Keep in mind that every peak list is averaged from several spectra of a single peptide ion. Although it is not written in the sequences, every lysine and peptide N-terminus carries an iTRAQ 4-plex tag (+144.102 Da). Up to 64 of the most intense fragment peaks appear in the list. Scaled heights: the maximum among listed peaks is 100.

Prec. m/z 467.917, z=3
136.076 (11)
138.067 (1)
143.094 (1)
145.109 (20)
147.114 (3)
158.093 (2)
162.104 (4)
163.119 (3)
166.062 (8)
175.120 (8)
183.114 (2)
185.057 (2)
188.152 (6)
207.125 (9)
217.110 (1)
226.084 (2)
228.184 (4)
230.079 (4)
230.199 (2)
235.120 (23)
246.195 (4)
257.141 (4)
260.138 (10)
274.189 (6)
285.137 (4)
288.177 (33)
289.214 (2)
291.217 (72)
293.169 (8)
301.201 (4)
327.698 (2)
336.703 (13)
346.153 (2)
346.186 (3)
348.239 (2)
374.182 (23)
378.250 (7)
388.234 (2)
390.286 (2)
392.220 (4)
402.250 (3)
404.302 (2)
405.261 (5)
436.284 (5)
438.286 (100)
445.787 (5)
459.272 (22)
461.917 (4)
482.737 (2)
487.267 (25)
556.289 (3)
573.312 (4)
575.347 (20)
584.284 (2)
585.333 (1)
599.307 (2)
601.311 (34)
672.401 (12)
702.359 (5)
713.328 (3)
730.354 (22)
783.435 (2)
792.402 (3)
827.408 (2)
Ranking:
1. DNLNEPHFK | firm
PTMs: only the fixed ones
Chemical formula: C57[13C]6H96N16[15N]2O18
Matched intensity: 79%
Order taken from the database: none
Fragment matches:
136.076 (11) n/a
138.067 (1) n/a
143.094 (1) n/a
145.109 (20) whole tag
147.114 (3) n/a
158.093 (2) n/a
162.104 (4) n/a
163.119 (3) n/a
166.062 (8) n/a
175.120 (8) n/a
183.114 (2) n/a
185.057 (2) n/a
188.152 (6) n/a
207.125 (9) PH-28 internal
217.110 (1) n/a
226.084 (2) n/a
228.184 (4) n/a
230.079 (4) n/a
230.199 (2) n/a
235.120 (23) PH internal
246.195 (4) n/a
257.141 (4) HF-28 internal
260.138 (10) b1
274.189 (6) y1-17
285.137 (4) HF internal
288.177 (33) y3(2+)
289.214 (2) n/a
291.217 (72) y1
293.169 (8) n/a
301.201 (4) n/a
327.698 (2) n/a
336.703 (13) y4(2+)
346.153 (2) n/a
346.186 (3) a2
348.239 (2) n/a
374.182 (23) b2
378.250 (7) n/a
388.234 (2) n/a
390.286 (2) n/a
392.220 (4) y5-18(2+)
402.250 (3) n/a
404.302 (2) n/a
405.261 (5) n/a
436.284 (5) n/a
438.286 (100) y2
445.787 (5) n/a
459.272 (22) a3
461.917 (4) p-18(3+)
482.737 (2) b7(2+)
487.267 (25) b3
556.289 (3) n/a
573.312 (4) a4
575.347 (20) y3
584.284 (2) b4-17
585.333 (1) n/a
599.307 (2) n/a
601.311 (34) b4
672.401 (12) y4
702.359 (5) a5
713.328 (3) b5-17
730.354 (22) b5
783.435 (2) y5-18
792.402 (3) n/a
827.408 (2) b6

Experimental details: Organism of origin: Plasmodium falciparum. Fragmentation by HCD.